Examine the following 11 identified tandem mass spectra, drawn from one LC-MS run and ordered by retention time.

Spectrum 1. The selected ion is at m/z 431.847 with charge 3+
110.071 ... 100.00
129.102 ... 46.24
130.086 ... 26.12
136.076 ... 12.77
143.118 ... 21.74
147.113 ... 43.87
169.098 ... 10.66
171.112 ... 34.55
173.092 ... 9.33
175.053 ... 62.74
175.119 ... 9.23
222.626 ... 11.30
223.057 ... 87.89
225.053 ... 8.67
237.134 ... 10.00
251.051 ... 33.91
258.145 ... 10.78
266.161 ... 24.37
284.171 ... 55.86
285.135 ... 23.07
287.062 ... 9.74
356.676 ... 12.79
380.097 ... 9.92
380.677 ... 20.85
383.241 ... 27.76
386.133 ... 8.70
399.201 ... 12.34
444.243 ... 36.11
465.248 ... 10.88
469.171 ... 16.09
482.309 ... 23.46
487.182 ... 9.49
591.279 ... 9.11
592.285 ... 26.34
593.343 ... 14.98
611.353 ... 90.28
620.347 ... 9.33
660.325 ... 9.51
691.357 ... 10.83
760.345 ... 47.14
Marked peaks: y1 +K 147.113, y4 +PAE 444.243, y4^2 222.626, y6 +DT 660.325, b2 +HC(+45.99) 287.062, b3 +V 386.133, b4 +T 487.182, y1-H2O 129.102, y1-NH3 130.086, y2-H2O 258.145, b4-H2O 469.171, imm(H) 110.071
Best hit: HC(+45.99)VTM(+15.99)DTPAEK (secure, 99%)

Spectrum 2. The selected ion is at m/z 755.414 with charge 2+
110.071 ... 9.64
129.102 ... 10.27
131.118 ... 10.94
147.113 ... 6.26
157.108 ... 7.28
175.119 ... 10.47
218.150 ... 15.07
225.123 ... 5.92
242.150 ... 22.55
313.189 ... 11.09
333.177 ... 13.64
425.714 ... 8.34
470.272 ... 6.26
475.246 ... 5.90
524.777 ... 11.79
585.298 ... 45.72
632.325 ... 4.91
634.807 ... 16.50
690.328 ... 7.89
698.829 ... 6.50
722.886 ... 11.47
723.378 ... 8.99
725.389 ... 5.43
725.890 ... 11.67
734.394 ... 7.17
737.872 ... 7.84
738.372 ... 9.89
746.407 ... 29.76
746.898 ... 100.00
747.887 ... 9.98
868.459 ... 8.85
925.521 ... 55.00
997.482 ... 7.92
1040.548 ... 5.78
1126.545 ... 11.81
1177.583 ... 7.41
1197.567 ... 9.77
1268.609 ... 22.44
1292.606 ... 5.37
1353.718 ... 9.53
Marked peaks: y1 +R 175.119, y9 925.521, y10 +D 1040.548, y13 +LAE 1353.718, b4 470.272, b5 +D 585.298, b8^2 +GAH 425.714, b9^2 +V 475.246, b10^2 +V 524.777, y1-H2O 157.108, precursor-H2O^2 746.407, precursor-NH3^2 746.898, imm(H) 110.071
Best hit: RLAEDGAHVVISSR (secure, 99%)

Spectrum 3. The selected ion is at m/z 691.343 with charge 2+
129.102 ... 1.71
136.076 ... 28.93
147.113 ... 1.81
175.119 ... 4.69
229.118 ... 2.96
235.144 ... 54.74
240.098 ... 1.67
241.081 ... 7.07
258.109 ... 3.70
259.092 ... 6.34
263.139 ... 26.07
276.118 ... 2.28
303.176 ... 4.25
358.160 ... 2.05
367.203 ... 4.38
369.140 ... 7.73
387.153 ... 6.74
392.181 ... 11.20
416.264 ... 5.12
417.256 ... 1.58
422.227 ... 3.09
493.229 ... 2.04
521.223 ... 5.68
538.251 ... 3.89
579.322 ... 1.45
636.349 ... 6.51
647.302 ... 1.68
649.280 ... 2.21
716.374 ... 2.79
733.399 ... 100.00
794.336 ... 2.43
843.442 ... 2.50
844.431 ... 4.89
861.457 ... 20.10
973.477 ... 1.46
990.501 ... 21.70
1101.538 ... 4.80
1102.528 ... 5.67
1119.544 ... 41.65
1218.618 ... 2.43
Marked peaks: y1 +R 175.119, y2 +Q 303.176, y3 +L 416.264, y4 +Y 579.322, y5 +G 636.349, y6 +P 733.399, y6^2 367.203, y7 +Q 861.457, y8 +E 990.501, y9 +E 1119.544, y10 +V 1218.618, b2 +YV 263.139, b3 +E 392.181, b4 +E 521.223, b5 +Q 649.280, y6-NH3 716.374, y7-NH3 844.431, y8-NH3 973.477, y9-H2O 1101.538, a2 235.144, a4 493.229, int VE 229.118, int EQ-H2O 240.098, int EE-H2O 241.081, int EQ 258.109, int EE 259.092, int VEE 358.160, int EEQ-H2O 369.140, int EEQ 387.153, imm(Y) 136.076
Best hit: YVEEQPGYLQR (secure, 99%)

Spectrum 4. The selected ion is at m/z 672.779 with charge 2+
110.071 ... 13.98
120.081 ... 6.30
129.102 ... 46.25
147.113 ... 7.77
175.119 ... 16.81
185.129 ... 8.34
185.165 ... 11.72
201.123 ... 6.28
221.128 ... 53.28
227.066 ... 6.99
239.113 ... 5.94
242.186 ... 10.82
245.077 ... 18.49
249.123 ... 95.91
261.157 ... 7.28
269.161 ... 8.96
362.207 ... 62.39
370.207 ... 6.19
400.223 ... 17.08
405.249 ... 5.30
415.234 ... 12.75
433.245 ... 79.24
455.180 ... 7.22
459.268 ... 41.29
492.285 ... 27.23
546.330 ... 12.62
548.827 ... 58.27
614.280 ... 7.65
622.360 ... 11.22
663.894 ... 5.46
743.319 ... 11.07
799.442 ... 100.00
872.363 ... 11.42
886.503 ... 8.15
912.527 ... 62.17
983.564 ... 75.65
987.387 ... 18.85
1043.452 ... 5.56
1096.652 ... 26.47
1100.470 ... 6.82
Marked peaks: y2 +HL 269.161, y3 +T 370.207, y5 +ED 614.280, y6 +E 743.319, y7 +E 872.363, y8 +D 987.387, y9 +L 1100.470, b2 +ED 245.077, b2-H2O 227.066, b4-H2O 455.180, imm(H) 110.071
Best hit: EDLDEEEDTHL (probable, 90%)

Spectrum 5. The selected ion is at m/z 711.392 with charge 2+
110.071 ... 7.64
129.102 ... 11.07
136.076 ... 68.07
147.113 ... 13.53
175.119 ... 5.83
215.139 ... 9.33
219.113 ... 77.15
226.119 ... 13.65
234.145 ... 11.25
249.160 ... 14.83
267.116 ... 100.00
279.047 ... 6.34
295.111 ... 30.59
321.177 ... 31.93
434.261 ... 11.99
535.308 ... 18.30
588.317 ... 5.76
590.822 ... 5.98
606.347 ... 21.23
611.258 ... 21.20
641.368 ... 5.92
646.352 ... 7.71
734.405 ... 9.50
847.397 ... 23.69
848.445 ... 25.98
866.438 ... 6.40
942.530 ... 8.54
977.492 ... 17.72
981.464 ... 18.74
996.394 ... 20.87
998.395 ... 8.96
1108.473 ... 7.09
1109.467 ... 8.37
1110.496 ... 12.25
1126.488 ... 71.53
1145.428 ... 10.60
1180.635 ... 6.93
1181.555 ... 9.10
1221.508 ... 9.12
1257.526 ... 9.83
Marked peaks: y1 +R 175.119, y8 942.530, y10 +TH 1180.635, y10^2 590.822, imm(H) 110.071
Best hit: LQTHDIIEVPTR (probable, 90%)
Another precursor seems to contribute: YMC(+45.99)ENQATISSK (2+), giving y1 147.113, y2 234.145, b2 295.111, y3 321.177, y4 434.261, y5 535.308, y6 606.347, y7 734.405, y8 848.445, y9 977.492, y10 1126.488, y11 1257.526

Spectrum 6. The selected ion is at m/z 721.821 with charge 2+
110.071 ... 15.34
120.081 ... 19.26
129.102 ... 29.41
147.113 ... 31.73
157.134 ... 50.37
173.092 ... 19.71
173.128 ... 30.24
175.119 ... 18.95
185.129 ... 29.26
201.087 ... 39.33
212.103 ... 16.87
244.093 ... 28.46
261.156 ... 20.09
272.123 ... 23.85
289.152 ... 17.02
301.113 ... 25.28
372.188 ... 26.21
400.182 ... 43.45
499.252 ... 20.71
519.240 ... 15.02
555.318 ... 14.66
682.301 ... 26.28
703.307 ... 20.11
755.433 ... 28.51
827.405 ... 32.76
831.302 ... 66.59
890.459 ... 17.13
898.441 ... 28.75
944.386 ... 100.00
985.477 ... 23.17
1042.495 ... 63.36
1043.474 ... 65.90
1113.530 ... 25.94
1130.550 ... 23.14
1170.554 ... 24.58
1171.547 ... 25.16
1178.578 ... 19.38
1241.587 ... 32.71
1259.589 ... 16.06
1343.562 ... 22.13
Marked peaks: y1 +K 147.113, y2 +N 261.156, y4 +EE 519.240, y5 +Y 682.301, y6 +C(+45.99) 831.302, y7 +I 944.386, y11 1343.562, b3 +VGD 272.123, b4 +Q 400.182, b5 +V 499.252, y3-H2O 372.188, a2 129.102, int DQ 244.093, int GDQ 301.113
Best hit: VGDQVIC(+45.99)YEENK (secure, 99%)

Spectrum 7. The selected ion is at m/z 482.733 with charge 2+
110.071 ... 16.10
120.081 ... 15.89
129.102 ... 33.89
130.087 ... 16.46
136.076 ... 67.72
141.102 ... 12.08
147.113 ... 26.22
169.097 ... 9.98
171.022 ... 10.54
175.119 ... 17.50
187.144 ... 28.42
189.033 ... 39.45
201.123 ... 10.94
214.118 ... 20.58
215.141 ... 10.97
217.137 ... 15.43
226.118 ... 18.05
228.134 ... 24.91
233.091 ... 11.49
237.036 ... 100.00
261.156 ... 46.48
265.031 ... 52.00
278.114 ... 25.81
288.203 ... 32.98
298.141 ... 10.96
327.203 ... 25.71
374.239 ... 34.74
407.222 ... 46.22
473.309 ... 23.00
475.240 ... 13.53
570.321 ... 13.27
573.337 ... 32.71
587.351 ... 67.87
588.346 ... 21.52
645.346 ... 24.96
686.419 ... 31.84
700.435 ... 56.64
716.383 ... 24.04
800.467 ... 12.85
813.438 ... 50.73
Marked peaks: y1 +K 147.113, y2 +N 261.156, y3 +L 374.239, y4 +V 473.309, y5 +N 587.351, y6 +L 700.435, b2 +DC(+45.99) 265.031, y1-H2O 129.102, y1-NH3 130.087, y5-NH3 570.321, a2 237.036, int LNV 327.203
Best hit: DC(+45.99)LNVLNK (secure, 99%)
Another precursor seems to contribute: GDMITLPAGIYHR (3+), giving y1 175.119, y3 475.240, y5 645.346, y6 716.383, y7 813.438

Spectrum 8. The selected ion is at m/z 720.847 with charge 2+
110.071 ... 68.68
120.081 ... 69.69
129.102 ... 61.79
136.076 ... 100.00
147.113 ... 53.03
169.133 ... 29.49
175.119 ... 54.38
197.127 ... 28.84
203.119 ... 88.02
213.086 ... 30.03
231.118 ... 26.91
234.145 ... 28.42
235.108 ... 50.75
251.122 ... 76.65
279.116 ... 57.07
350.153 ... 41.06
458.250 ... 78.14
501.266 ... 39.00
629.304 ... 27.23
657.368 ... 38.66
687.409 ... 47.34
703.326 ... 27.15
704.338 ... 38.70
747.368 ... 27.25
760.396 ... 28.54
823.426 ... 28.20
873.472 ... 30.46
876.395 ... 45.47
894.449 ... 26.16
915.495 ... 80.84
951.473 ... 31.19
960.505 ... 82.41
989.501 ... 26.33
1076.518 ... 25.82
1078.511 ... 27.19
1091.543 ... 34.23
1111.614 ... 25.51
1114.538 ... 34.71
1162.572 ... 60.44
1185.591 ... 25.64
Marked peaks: y1 +K 147.113, y7 687.409, y9 +DA 873.472, y10 +S 960.505, y11 +M 1091.543, y12 +A 1162.572, b2 +FM 279.116, b3 +A 350.153, y1-H2O 129.102, a2 251.122, imm(F) 120.081
Best hit: FMAMSDAPSLSVGK (probable, 90%)

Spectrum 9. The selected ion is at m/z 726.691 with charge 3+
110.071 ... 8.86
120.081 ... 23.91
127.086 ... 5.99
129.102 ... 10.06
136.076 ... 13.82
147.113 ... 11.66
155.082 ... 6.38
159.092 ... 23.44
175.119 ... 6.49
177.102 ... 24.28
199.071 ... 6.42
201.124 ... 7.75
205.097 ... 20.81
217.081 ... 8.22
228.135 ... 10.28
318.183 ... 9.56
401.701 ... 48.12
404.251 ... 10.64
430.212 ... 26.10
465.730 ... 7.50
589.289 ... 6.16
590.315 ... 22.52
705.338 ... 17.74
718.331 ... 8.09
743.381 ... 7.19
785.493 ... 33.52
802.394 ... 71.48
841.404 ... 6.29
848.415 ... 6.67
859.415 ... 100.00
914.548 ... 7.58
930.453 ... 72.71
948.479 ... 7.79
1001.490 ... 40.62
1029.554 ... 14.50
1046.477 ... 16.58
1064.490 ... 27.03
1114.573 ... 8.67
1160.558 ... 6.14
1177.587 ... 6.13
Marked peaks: y1 +K 147.113, y4 +GSL 404.251, y6 +GE 590.315, y7 +D 705.338, y8 +P 802.394, y8^2 401.701, y9 +G 859.415, y9^2 430.212, y10 +A 930.453, y10^2 465.730, y11 +A 1001.490, y12 +L 1114.573, b2 +GF 205.097, b3 +L 318.183, b8 848.415, b10 +SE 1064.490, y1-H2O 129.102, y9-H2O 841.404, b10-H2O 1046.477, a2 177.102, int GP-CO 127.086, int GP 155.082, int SE-H2O 199.071, int LS 201.124, int SE 217.081, int LN 228.135, imm(F) 120.081
Best hit: GFLNSSELSELAAGPDGEGSLK (secure, 99%)

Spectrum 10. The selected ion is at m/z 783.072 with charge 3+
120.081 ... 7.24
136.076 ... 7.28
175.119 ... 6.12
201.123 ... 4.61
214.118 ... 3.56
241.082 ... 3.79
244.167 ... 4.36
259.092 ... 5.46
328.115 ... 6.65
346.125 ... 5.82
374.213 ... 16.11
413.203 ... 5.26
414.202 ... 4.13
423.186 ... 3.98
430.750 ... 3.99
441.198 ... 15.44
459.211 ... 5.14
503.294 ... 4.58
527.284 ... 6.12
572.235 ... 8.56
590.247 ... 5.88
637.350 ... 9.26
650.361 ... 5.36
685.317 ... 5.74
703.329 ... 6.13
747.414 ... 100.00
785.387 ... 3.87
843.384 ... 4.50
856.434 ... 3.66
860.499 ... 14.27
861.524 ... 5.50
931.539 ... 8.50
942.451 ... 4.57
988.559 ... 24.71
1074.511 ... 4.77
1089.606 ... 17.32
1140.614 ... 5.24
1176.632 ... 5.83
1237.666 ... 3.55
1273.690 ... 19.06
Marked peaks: y1 +R 175.119, y4 +QSL 503.294, y5 +F 650.361, y6 +P 747.414, y6^2 374.213, y7 +L 860.499, y7^2 430.750, y8 +A 931.539, y9 +G 988.559, y10 +T 1089.606, y11 +S 1176.632, y12 +P 1273.690, y12^2 637.350, b2 +EE 259.092, b3 +S 346.125, b4 +L 459.211, b5 +M 590.247, b6 +L 703.329, b10 1074.511, b2-H2O 241.082, b3-H2O 328.115, b4-H2O 441.198, b5-H2O 572.235, b6-H2O 685.317, b8-H2O 843.384, b9-H2O 942.451, int SL 201.123, int VN 214.118, int PSTGA 414.202, int PSTGAL 527.284, imm(F) 120.081
Best hit: EESLMLGTVNPSTGALPFQSLR (secure, 99%)

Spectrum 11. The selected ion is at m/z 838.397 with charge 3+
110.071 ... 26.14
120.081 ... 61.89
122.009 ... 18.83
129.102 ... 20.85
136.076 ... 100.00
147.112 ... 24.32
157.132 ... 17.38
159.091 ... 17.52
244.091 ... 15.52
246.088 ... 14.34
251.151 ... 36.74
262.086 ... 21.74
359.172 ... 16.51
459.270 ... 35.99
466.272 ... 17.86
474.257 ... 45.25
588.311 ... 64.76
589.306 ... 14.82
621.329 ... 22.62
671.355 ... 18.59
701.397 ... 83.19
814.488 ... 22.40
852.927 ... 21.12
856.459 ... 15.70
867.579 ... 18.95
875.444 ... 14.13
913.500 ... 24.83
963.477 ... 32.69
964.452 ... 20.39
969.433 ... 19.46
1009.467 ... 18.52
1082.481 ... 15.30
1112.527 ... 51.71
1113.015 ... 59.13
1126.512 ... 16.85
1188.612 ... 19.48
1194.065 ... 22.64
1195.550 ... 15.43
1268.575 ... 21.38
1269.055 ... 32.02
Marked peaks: y1 +K 147.112, y4 +PET 474.257, y5 +F 621.329, y8 +NEV 963.477, b2 +NM 246.088, b3 +I 359.172, y1-H2O 129.102, imm(F) 120.081
Best hit: NMIPFDQM(+15.99)TIDDLNEVFPETK (probable, 85%)

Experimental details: In terms of species, the sample is from Rattus norvegicus. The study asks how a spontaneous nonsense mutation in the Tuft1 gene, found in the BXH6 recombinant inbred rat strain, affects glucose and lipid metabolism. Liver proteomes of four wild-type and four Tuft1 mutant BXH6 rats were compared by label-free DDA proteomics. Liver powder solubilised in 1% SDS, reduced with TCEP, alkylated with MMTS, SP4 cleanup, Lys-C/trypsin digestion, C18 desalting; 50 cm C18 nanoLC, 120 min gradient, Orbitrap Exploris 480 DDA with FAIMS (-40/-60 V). The sample: strain: BXH6 recombinant inbred; material: liver; genotype: Tuft1 nonsense mutant. Digestion of the proteins employed trypsin. Mass spectrometer Orbitrap Exploris 480, fragmentation HCD.